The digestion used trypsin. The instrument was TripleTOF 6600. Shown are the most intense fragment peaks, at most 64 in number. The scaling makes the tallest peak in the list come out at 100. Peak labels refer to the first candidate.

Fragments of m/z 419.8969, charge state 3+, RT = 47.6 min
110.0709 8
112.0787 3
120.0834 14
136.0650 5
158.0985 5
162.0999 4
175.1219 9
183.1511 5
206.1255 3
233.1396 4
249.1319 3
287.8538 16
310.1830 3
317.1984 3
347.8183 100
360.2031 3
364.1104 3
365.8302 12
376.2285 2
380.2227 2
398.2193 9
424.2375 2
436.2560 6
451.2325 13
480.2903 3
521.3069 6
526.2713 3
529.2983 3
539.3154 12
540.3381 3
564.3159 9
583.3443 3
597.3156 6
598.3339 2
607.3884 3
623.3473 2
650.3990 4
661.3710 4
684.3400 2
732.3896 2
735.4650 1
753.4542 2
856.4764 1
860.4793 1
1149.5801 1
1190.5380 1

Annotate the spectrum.
y1 +R 175.1219, y3 +FE 451.2325, y4 +I 564.3159, y5 +P 661.3710, y7 +QA 860.4793, b3 +FLH 398.2193, b4 +Q 526.2713, b5 +A 597.3156, immonium H 110.0709, immonium F 120.0834

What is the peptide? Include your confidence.
FLHQAPIFER - confident